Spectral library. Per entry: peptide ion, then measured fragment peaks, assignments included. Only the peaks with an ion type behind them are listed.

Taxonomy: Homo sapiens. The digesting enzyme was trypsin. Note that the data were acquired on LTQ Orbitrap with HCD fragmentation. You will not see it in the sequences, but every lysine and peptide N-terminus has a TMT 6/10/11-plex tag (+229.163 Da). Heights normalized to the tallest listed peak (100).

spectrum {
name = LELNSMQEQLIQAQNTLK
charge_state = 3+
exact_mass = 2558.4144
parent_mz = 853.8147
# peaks
> {230.170, 100%} <tag ion>
> {313.188, 5%} <internal IQA>
> {315.260, 5%} <a1>
> {343.255, 10%} <b1>
> {376.276, 61%} <y1>
> {472.298, 13%} <b2>
> {489.361, 22%} <y2>
> {585.381, 10%} <b3>
> {590.408, 11%} <y3>
> {687.430, 4%} <y4-NH3>
> {699.426, 22%} <b4>
> {704.451, 17%} <y4>
> {758.464, 5%} <a5>
> {768.446, 13%} <b5-H2O>
> {786.457, 42%} <b5>
> {815.487, 7%} <y5-NH3>
> {832.510, 13%} <y5>
> {889.506, 7%} <a6>
> {899.488, 7%} <b6-H2O>
> {900.473, 4%} <b6-NH3>
> {903.546, 15%} <y6>
> {917.497, 31%} <b6>
> {1014.581, 7%} <y7-NH3>
> {1031.605, 11%} <y7>
> {1045.556, 18%} <b7>
> {1174.589, 13%} <b8>
> {1302.657, 12%} <b9>
> {1415.739, 4%} <b10>
}
Assignment confidence: near certain